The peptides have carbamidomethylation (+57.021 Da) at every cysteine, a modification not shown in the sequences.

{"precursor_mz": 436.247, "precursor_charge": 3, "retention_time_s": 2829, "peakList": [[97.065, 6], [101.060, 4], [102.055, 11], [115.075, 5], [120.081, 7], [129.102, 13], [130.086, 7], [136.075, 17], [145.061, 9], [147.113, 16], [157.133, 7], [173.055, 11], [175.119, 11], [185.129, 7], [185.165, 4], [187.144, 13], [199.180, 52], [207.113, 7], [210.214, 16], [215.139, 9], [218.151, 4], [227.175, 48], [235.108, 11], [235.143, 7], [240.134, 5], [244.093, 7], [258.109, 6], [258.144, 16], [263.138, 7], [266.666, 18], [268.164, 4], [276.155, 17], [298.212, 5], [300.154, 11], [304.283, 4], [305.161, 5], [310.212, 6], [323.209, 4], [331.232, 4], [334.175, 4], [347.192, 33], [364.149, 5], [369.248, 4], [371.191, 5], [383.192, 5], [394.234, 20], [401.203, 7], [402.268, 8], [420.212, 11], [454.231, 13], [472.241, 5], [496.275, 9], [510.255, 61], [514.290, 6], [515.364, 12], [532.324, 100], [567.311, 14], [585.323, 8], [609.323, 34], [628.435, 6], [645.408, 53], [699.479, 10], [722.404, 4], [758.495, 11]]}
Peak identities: 510.255 (y4), 609.323 (y5), 347.192 (y3), 276.155 (y2), 136.075 (imm(Y)), 147.113 (y1), 258.144 (y2-H2O), 567.311 (b6-H2O), 129.102 (y1-H2O), 187.144 (a2), 102.055 (imm(E)), 300.154 (int LAD), 496.275 (b5-H2O), 215.139 (b2), 585.323 (b6), 401.203 (int TLAD), 130.086 (y1-NH3), 310.212 (b3-H2O), 514.290 (b5), 258.109 (int ADA), 364.149 (int YAE), 371.191 (int LADA), 334.175 (int VYA), 722.404 (y6)
Peptide: LTLADALVYAEK
Confidence: confident, 99%
PTMs: none
Chemical formula: C60H99N13O19
Theoretical neutral mass: 1305.7180 Da
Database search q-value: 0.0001
Protein: Leucyl aminopeptidase LAP (TGGT1_290670, S7UP88)
Protein's organism: Toxoplasma gondii
Measured neutral mass: 1305.719 Da

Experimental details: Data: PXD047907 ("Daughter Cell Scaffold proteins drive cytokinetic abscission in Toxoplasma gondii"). Origin (species): Toxoplasma gondii GT1. The sample: material: tachyzoites. The digestion used trypsin. Instrument used: Q Exactive.